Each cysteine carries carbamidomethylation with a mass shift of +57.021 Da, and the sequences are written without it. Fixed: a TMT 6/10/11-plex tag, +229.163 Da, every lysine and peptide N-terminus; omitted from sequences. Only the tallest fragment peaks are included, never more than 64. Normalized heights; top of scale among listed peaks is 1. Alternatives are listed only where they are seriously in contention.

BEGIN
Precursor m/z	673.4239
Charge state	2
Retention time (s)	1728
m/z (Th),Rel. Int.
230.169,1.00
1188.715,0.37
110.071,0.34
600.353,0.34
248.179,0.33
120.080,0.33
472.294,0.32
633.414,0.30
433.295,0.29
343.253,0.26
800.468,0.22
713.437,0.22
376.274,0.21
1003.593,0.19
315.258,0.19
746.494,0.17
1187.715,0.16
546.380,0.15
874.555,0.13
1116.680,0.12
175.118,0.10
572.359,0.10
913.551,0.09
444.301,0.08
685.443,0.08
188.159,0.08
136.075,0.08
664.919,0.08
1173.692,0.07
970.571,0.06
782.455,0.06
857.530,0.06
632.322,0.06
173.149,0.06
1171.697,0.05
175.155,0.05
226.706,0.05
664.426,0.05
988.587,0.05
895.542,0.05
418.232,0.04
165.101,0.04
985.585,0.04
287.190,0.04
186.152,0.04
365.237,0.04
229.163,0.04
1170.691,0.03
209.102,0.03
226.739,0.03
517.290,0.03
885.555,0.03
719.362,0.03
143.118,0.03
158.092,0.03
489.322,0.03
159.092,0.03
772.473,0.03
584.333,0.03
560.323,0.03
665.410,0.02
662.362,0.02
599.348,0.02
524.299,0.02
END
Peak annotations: 230.17 (intact tag) | 315.26 (a1) | 343.25 (b1) | 365.24 (y5-NH3++) | 376.27 (y1) | 433.30 (y2) | 444.30 (a2) | 472.29 (b2) | 546.38 (y3) | 572.36 (a3) | 600.35 (b3) | 633.41 (y4) | 685.44 (a4) | 713.44 (b4) | 746.49 (y5) | 772.47 (a5) | 782.46 (b5-H2O) | 800.47 (b5) | 857.53 (y6-NH3) | 874.56 (y6) | 885.56 (a6) | 895.54 (b6-H2O) | 913.55 (b6) | 970.57 (b7) | 985.59 (y7-H2O) | 1003.59 (y7)
Peptide call: LEQLSLGK
Reliability: near certain, 99%
Other candidates: none
Modifications: only the fixed ones
Molecular formula: C55[13C]8H110N12[15N]2O17
Calculated mass: 1344.8382 Da
Precursor mass error: -3.7 ppm
Order taken from the database: none

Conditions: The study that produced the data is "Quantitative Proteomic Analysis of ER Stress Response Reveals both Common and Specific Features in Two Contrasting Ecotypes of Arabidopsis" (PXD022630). Organism of origin: Arabidopsis thaliana. Conditions of this sample: material: whole seedlings. Digest: trypsin. Data were collected with HCD fragmentation on Q Exactive.